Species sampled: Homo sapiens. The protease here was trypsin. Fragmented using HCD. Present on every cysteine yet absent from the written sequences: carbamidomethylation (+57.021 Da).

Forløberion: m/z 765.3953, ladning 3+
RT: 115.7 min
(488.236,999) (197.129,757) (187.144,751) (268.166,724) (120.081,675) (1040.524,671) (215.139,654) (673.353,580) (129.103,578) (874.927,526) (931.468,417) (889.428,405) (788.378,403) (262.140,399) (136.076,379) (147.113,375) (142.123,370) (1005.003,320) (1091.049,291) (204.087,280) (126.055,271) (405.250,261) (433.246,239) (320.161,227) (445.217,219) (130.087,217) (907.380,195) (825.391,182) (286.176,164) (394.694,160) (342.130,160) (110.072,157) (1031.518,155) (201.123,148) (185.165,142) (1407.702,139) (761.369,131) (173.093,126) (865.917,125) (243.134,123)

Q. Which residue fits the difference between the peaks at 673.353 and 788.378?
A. The gap is 115.025, which matches asparagine (N) with deamidation, residue mass 115.027.

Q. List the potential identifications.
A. ITAFIVERDFGGVTN(+0.98)GKPEDK
Match probability: 99%

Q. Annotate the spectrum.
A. y1 147.113 | y2 262.140 | y4 488.236 | y6 673.353 | y7 788.378 | y7^2+ 394.694 | y8 889.428 | y8^2+ 445.217 | y15^2+ 825.391 | y16^2+ 874.927 | y17^2+ 931.468 | y18^2+ 1005.003 | y19^2+ 1040.524 | y20^2+ 1091.049 | b2 215.139 | b3 286.176 | b4 433.246 | y1-18 129.103 | y1-17 130.087 | y16-18^2+ 865.917 | y19-18^2+ 1031.518 | b2-18 197.129 | b3-18 268.166 | a2 187.144 | a4 405.250 | TA internal 173.093 | VT internal 201.123 | TAF internal 320.161 | PED internal 342.130 | Imm-F 120.081

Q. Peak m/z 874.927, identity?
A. m/z 874.927, ion y16^2+, the last 16 residues (VERDFGGVTNGKPEDK), charge 2+.